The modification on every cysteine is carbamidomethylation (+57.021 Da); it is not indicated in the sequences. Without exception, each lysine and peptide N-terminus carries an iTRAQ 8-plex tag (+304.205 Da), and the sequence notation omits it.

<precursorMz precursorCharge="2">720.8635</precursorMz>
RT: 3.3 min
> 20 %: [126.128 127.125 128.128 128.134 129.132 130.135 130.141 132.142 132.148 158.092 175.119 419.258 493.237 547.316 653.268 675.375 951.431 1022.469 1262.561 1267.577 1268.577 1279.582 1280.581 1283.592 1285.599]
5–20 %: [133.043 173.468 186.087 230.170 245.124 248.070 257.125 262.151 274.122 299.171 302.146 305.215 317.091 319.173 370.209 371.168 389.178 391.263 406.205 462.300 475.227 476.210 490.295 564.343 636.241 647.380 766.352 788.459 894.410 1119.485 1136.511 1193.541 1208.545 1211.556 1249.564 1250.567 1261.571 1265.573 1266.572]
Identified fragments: 175.12 [y1+]; 262.15 [y2+]; 319.17 [y3+]; 406.21 [y4+]; 493.24 [y5+]; 653.27 [y6+]; 766.35 [y7+]; 894.41 [y8+]; 951.43 [y9+]; 1022.47 [y10+]; 419.26 [b1+]; 490.30 [b2+]; 547.32 [b3+]; 675.38 [b4+]; 788.46 [b5+]; 158.09 [y1-NH3+]; 245.12 [y2-NH3+]; 302.15 [y3-NH3+]; 389.18 [y4-NH3+]; 475.23 [y5-H2O+]; 636.24 [y6-NH3+]; 391.26 [a1+]; 462.30 [a2+]; 647.38 [a4+]; 257.13 [internal AGQ]; 299.17 [internal GQI]; 370.21 [internal AGQI]; 133.04 [immonium C(cam)]; 305.22 [whole tag]
Proposed peptides:
  NAGQICSSGSR - secure, 99%
Modified residues: only the fixed ones
Calculated mass: 1439.7094 Da
Matched intensity: 28%
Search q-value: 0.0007
From protein: Magnesium-activated aldehyde dehydrogenase, cytosolic (ALD6, P54115)

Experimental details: The sample was taken from Saccharomyces cerevisiae. The study presents a quality control platform for isobaric-tag (TMTpro) quantification built on a Triple Knock-Out yeast digest standard, in which knockout channels reveal ratio compression from ion interference. Labelled standard digests are acquired with different acquisition methods to compare interference and instrument performance. Digestion was done with trypsin. Fragmentation method: HCD.